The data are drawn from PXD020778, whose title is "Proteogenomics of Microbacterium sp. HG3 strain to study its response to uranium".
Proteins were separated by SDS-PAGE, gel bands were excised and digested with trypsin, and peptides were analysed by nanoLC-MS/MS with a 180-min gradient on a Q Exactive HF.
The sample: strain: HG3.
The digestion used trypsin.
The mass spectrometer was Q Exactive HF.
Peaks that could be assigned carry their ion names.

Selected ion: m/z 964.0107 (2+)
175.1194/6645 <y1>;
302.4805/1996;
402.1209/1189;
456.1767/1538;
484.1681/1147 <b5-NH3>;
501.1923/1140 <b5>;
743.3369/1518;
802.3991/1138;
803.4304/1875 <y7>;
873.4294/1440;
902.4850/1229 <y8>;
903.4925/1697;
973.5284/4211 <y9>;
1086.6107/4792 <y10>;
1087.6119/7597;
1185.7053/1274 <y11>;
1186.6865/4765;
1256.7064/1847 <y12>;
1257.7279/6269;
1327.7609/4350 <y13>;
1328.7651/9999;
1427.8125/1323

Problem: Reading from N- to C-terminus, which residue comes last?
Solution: R, that is, arginine.

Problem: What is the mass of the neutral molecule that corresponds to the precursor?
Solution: Mass (neutral) 1926.007 Da, computed as (m/z − 1.00728) × 2.

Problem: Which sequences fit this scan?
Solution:
1. VDGNDVAAVLAVLTEAVDR, 99%

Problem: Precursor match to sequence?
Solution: Error in ppm: +0.5 (calculated m/z 964.0102).

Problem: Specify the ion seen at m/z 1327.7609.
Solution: m/z 1327.7609 is due to y13, that is, the last 13 residues (AAVLAVLTEAVDR), charge 1+.

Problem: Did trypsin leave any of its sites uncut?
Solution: Zero missed sites.